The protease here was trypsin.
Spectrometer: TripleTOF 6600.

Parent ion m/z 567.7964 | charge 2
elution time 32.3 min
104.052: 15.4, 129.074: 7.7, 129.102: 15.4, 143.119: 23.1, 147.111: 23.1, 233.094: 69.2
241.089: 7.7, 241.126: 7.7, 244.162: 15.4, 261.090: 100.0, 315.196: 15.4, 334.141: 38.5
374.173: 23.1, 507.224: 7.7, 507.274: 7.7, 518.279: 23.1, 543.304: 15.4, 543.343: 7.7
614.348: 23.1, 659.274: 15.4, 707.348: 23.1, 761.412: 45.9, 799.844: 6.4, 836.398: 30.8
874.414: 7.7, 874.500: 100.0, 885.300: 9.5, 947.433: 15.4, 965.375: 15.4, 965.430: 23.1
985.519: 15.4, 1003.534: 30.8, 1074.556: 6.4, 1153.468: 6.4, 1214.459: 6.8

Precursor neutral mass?
By the relation M = (m/z − 1.00728) × 2, M is 1133.578 Da.

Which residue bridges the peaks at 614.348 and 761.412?
Gap: 147.064 | Match: phenylalanine (F) | Residue mass: 147.068

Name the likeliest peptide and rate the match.
MELFADIAPK
Estimated confidence: secure

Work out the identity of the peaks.
261.090 (b2); 874.500 (y8); 233.094 (a2); 761.412 (y7); 1003.534 (y9); 147.111 (y1); 374.173 (b3); 614.348 (y6); 104.052 (imm M); 129.102 (y1-H2O); 244.162 (y2); 315.196 (y3); 543.304 (y5); 985.519 (y9-H2O)

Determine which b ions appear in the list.
b2 and b3.